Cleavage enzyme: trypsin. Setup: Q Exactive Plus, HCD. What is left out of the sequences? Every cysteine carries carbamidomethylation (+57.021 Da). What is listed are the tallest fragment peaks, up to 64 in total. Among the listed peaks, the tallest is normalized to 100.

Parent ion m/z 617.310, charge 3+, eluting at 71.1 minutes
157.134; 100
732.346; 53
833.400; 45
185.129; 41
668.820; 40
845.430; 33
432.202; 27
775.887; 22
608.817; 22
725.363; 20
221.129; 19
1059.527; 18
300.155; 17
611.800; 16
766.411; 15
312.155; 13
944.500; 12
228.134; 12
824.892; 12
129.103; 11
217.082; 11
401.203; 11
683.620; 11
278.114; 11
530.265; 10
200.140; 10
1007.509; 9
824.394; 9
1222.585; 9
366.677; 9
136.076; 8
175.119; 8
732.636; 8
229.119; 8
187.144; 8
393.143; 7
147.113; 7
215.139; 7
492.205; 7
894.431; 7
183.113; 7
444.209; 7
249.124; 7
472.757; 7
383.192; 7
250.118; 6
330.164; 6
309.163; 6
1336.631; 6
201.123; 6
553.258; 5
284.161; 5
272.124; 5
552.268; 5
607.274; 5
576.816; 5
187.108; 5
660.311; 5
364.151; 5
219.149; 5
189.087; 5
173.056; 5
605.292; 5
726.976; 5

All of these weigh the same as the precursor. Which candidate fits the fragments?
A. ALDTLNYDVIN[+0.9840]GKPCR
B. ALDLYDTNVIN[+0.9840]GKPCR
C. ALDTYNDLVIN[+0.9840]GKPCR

A, ALDTLNYDVIN[+0.9840]GKPCR.

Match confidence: 99%
Peak annotations:
136.076: immonium Y
157.134: a2
173.056: int. N[+0.9840]G
175.119: y1
185.129: b2
187.144: int. TL-CO
189.087: int. DT-CO
200.140: int. LN-CO
201.123: int. LD-CO
215.139: int. TL
217.082: int. DT
228.134: int. LN
229.119: int. LD
250.118: int. NY-CO
278.114: int. NY
300.155: b3
309.163: y5++
312.155: int. LDT-H2O
330.164: int. LDT
366.677: y6++
383.192: b4-H2O
393.143: int. NYD
401.203: b4
432.202: y3
444.209: int. DTLN
472.757: y8++
530.265: y9++
611.800: y10++
660.311: y11-NH3++
668.820: y11++
725.363: y12++
732.346: y6
775.887: y13++
824.394: y14-H2O++
824.892: y14-NH3++
833.400: y14++
845.430: y7
944.500: y8
1059.527: y9
1222.585: y10
1336.631: y11